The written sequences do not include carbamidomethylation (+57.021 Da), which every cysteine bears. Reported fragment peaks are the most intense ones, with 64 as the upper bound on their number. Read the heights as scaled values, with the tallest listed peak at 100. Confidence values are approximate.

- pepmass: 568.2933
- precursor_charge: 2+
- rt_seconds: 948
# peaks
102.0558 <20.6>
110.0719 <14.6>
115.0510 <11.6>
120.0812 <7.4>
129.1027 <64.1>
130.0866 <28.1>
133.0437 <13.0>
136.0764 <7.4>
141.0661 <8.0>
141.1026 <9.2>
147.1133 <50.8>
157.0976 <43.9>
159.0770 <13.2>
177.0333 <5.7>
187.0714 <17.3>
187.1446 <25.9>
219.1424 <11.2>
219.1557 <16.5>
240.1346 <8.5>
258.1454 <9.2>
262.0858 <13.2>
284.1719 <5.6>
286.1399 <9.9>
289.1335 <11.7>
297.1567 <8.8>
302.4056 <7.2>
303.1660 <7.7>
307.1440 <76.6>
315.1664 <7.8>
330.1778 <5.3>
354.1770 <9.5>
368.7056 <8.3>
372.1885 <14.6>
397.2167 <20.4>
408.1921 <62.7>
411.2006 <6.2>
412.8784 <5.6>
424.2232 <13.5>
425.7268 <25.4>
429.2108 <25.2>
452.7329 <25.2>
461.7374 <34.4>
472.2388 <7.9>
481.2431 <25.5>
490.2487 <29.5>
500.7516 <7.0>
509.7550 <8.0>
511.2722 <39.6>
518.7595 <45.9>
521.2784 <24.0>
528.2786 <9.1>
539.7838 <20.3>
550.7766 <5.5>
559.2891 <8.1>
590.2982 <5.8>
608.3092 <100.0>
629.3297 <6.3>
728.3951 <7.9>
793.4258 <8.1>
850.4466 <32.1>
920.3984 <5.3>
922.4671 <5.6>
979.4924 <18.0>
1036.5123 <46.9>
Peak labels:
- 147.11: y1+
- 307.14: y2+
- 408.19: y3+
- 521.28: y4+
- 608.31: y5+
- 850.45: y6+
- 425.73: y6++
- 979.49: y7+
- 490.25: y7++
- 1036.51: y8+
- 518.76: y8++
- 157.10: b2+
- 286.14: b3+
- 528.28: b4+
- 728.40: b6+
- 130.09: y1-NH3+
- 289.13: y2-H2O+
- 590.30: y5-H2O+
- 481.24: y7-H2O++
- 509.76: y8-H2O++
- 129.10: a2+
- 258.15: a3+
- 559.29: prec-H2O++
- 159.08: int(GE-CO)
- 187.07: int(GE)
- 262.09: int(TC)
- 330.18: int(K(+114.04)S)
- 354.18: int(EK(+114.04)-H2O)
- 372.19: int(EK(+114.04))
- 411.20: int(GEK(+114.04)-H2O)
- 429.21: int(GEK(+114.04))
- 102.06: imm E
- 133.04: imm C(cam)
Likeliest peptide: VGEK(+114.04)SLTCK (0.99)
PTMs: a diglycine remnant of ubiquitin on K4
Elemental formula: C46H82N14O17S
Calculated mass: 1134.5703 Da
Error: +1.5 ppm
Intensity explained: 70%
Bonds covered: 8 of 8
Observed mass: 1134.572 Da

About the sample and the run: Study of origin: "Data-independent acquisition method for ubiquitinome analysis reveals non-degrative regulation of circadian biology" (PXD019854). The sample is from Homo sapiens. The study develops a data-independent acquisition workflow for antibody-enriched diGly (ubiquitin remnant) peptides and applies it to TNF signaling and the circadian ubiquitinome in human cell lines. Sample conditions: strain: U2OS; material: cells; treatment: MG132 (proteasome inhibitor); dose: 10 µM; time: 4 h; medium: DMEM with 10% fetal bovine serum; extract: diGly (K-ε-GG) antibody enrichment; fraction: pool P2. The proteins underwent trypsin digestion. Acquired on Q Exactive with HCD.